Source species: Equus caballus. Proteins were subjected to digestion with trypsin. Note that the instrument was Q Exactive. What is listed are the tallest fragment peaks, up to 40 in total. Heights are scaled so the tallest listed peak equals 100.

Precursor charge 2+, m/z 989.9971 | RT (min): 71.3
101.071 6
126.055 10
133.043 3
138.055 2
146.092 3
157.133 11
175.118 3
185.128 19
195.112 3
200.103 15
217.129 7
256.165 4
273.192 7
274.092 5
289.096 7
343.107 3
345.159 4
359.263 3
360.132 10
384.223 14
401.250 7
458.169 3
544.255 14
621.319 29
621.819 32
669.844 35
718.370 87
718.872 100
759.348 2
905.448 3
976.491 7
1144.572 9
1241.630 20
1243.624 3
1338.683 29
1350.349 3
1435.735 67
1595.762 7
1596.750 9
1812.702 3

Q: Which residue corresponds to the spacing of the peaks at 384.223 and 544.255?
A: Spacing 160.032 -> cysteine (C) with carbamidomethylation, residue mass 160.031.

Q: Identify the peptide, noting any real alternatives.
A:
#1 ALAQC[+57.0215]PPPPAASAC[+57.0215]AELVR: 0.99

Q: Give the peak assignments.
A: 175.118 y1 +R; 905.448 y8; 976.491 y9 +A; 1144.572 y11 +PA; 1241.630 y12 +P; 621.319 y12(2+); 1338.683 y13 +P; 669.844 y13(2+); 1435.735 y14 +P; 718.370 y14(2+); 1595.762 y15 +C[+57.0215]; 185.128 b2 +AL; 256.165 b3 +A; 384.223 b4 +Q; 544.255 b5 +C[+57.0215]; 157.133 a2; 195.112 int(PP); 200.103 int(AQ); 289.096 int(QC[+57.0215]); 360.132 int(AQC[+57.0215]); 101.071 imm(Q); 133.043 imm(C(cam)); 621.819 y12(2+) iso1; 718.872 y14(2+) iso1

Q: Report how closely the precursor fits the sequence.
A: From the calculated m/z, 989.9955, an error of +1.6 ppm follows.

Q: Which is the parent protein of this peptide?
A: Insulin-like growth factor-binding protein 3 (IGFBP3, A0A9L0RH73), residues 47 to 65.

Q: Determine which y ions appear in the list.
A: y1, y8, y9, y11, y12, y13, y14 and y15.